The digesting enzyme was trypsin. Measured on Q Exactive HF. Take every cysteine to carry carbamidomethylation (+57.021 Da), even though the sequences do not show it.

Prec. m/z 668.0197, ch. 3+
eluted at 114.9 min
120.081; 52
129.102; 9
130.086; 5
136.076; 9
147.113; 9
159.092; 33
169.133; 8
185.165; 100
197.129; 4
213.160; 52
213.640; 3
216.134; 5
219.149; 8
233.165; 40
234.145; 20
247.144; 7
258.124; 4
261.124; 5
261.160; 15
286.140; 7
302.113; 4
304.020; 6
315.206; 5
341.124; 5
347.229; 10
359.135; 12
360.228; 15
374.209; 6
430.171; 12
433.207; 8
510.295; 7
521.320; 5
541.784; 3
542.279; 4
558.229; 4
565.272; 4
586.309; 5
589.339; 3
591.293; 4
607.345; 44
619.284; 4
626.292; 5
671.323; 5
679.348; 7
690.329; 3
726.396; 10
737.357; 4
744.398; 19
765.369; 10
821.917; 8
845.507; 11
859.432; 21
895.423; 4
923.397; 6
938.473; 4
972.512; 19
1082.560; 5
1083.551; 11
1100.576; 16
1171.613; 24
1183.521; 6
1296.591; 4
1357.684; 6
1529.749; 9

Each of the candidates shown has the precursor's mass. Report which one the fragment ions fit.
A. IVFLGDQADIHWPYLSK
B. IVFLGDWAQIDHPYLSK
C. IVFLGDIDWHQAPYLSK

IVFLGDWAQIDHPYLSK, choice B. Matched b and y ion counts: 12 for A, 18 for B and 12 for C.

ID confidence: 99%
Fragment ions:
mz,ion
120.08,F immonium
129.10,y1-H2O
130.09,y1-NH3
136.08,Y immonium
147.11,y1
159.09,W immonium
185.17,a2
213.16,b2
216.13,y2-H2O
219.15,internal VF-CO
233.17,internal FL-CO
234.15,y2
247.14,internal VF
258.12,internal WA
261.12,internal PY
261.16,internal FL
286.14,internal LGD
302.11,internal DW
347.23,y3
359.14,internal GDW
360.23,b3
374.21,internal PYL
430.17,internal GDWA
433.21,internal FLGD
510.30,y4
541.78,y9-H2O++
542.28,y9-NH3++
586.31,y10++
589.34,y5-H2O
607.35,y5
679.35,y11++
726.40,y6-H2O
744.40,y6
765.37,y13++
821.92,y14++
859.43,y7
972.51,y8
1082.56,y9-H2O
1083.55,y9-NH3
1100.58,y9
1171.61,y10
1357.68,y11
1529.75,y13